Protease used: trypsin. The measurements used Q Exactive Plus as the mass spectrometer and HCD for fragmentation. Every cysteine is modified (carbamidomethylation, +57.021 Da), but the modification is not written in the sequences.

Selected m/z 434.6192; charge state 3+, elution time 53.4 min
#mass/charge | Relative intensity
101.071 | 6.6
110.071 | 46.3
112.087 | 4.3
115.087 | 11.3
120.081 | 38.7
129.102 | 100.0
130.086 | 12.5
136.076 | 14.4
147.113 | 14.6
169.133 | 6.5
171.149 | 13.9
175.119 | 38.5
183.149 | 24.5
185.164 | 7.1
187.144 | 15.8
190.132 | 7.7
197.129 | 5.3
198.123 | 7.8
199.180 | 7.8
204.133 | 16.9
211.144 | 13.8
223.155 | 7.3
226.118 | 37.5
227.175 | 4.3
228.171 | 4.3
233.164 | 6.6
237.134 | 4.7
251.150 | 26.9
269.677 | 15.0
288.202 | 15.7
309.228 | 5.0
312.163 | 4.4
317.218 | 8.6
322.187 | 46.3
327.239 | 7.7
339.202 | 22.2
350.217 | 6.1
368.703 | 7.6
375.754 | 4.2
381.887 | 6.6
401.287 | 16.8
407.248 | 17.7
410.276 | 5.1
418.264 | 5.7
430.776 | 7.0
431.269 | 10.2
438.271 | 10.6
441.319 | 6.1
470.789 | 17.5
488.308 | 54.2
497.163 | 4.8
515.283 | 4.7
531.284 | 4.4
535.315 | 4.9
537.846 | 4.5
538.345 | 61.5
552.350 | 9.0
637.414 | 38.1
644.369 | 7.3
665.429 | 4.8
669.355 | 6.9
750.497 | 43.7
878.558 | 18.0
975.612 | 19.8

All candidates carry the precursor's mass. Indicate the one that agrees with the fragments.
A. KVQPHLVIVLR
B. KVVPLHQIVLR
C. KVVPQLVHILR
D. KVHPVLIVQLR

C, KVVPQLVHILR.

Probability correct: 99%
Fragment matches: 101.071: imm Q, 110.071: imm H, 112.087: imm R-NH3, 169.133: internal VP-CO, 175.119: y1, 197.129: internal VP, 198.123: internal PQ-CO, 199.180: internal IL-CO, 204.133: b4-NH3++, 211.144: b2-NH3, 223.155: internal HI-CO, 226.118: internal PQ, 227.175: internal IL, 228.171: b2, 237.134: internal VH, 251.150: internal HI, 269.677: y4++, 288.202: y2, 309.228: b3-H2O, 327.239: b3, 339.202: internal PQL, 350.217: internal LVH, 375.754: y6++, 401.287: y3, 431.269: y7-NH3++, 438.271: internal VPQL, 488.308: y8++, 537.846: y9++, 538.345: y4, 552.350: b5, 637.414: y5, 665.429: b6, 750.497: y6, 878.558: y7, 975.612: y8